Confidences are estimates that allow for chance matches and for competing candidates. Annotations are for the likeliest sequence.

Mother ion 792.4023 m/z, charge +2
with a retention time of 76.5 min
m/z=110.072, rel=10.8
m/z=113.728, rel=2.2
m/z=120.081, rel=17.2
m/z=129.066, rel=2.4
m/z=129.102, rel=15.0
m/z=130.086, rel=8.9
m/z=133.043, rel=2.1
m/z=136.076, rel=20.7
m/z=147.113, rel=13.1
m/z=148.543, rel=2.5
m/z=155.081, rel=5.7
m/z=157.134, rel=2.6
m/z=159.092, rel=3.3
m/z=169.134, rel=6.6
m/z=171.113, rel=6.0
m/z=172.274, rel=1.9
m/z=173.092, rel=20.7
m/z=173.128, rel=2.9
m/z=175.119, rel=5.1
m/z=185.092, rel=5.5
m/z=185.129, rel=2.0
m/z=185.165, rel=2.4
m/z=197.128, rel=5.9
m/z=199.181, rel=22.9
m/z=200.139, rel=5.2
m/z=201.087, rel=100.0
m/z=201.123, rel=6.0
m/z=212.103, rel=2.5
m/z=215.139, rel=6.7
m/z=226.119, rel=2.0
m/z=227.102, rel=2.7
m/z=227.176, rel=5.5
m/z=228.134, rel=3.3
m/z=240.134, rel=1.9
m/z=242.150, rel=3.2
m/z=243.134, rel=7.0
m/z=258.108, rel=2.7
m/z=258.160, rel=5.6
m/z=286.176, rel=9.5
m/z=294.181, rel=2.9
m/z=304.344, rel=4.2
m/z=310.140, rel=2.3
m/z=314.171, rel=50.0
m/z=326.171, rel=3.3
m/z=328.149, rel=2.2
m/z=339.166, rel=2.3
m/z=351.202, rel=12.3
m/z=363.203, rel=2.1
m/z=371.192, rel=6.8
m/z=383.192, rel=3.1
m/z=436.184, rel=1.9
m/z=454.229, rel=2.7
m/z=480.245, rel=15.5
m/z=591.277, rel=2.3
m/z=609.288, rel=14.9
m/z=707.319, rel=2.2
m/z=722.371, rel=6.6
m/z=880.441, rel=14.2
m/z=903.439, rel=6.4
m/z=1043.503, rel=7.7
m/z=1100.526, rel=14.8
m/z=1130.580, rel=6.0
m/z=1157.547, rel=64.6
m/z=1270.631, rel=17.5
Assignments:
y1 +K 147.113
y2 +F 294.181
y3 +G 351.202
y4 +E 480.245
y5 +E 609.288
y6 +I 722.371
y8 +SA 880.441
y9 +Y 1043.503
y10 +G 1100.526
y11 +G 1157.547
y12 +I 1270.631
b2 +AE 201.087
b3 +I 314.171
y1-H2O 129.102
y1-NH3 130.086
y5-H2O 591.277
a2 173.092
a3 286.176
internal-AI-CO 157.134
internal-IG 171.113
internal-AI 185.129
internal-II-CO 199.181
internal-EI-CO 215.139
internal-II 227.176
internal-IGG 228.134
internal-EI 243.134
immonium F 120.081
immonium Y 136.076
ID: AEIIGGYSAIEEGFK
Posterior probability: 99%
Other contenders: none
Explained intensity: 78%; Cleavages seen: 12 of 14; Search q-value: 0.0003; Specificity: one end was not made by the enzyme

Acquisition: The protease used was trypsin. MS used: Q Exactive.